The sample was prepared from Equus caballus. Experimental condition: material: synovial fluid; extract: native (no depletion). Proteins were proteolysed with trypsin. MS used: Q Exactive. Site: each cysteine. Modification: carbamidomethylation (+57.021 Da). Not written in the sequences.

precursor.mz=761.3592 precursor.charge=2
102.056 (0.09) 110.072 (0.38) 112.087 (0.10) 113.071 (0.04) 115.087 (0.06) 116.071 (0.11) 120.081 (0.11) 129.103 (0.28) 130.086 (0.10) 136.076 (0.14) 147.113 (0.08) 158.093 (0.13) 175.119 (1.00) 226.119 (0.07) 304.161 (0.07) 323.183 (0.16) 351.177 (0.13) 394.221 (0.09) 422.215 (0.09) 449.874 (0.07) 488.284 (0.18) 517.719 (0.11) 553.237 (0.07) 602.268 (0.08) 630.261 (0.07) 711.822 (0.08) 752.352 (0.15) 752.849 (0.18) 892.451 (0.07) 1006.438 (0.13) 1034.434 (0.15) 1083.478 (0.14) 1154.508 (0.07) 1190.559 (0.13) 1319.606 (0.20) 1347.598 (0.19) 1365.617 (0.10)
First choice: VGGHAGEFGAEALER with a sodium ion in place of a proton (+21.982 Da) (unlocalised) [high]
Precursor neutral mass: 1520.704 Da
Assignments:
175.119  y1
110.072  immonium H
129.103  a2
1319.606  a14
1347.598  b14
488.284  y4
752.849  prec-17(2+)
323.183  a4
752.352  prec-18(2+)
1034.434  b11
1083.478  y10-17
158.093  y1-17
1006.438  a11
351.177  b4
517.719  b11(2+)
120.081  immonium F
112.087  immonium R-17
1365.617  y13
102.056  immonium E
422.215  b5
394.221  a5
602.268  a7
711.822  y14(2+)
553.237  b12(2+)
892.451  y8
630.261  b7
1154.508  y11-17
304.161  y2